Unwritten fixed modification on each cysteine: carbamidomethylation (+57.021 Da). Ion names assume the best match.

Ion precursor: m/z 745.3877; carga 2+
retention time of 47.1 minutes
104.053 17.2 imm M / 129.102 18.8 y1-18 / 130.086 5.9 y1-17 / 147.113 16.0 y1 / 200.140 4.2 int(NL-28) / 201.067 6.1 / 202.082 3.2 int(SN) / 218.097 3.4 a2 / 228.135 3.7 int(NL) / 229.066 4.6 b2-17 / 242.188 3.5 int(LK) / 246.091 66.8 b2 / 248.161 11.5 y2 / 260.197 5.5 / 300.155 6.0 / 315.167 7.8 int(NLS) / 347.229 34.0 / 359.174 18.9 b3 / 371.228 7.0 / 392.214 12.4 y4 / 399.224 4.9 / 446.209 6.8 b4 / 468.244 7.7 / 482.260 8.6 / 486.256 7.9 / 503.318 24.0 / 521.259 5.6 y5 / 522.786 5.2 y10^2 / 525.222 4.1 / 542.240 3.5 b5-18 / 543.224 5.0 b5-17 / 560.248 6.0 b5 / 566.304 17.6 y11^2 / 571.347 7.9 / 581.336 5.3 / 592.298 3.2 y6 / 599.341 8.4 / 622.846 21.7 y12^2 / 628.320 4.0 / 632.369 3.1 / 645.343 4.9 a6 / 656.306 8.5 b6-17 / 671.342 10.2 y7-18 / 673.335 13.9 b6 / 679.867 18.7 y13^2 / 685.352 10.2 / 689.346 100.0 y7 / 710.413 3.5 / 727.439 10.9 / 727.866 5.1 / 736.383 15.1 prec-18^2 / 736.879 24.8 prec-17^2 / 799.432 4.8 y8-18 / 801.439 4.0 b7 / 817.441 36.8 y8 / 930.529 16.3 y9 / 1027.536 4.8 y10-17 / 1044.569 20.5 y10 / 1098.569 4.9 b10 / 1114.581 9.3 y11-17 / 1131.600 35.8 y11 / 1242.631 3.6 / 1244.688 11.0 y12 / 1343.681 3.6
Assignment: MNLSNLKPAEGSTK
Match probability: 99%
Elemental formula: C62H108N18O22S | Calculated mass: 1488.7606 Da | Mass error: +0.1 ppm | Stretches of unproven order: G11-S12

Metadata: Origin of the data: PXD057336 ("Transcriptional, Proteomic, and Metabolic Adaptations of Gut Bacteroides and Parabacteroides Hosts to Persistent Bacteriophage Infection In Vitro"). Protein digestion was performed with trypsin. Run on Orbitrap Exploris 480, fragmented with HCD.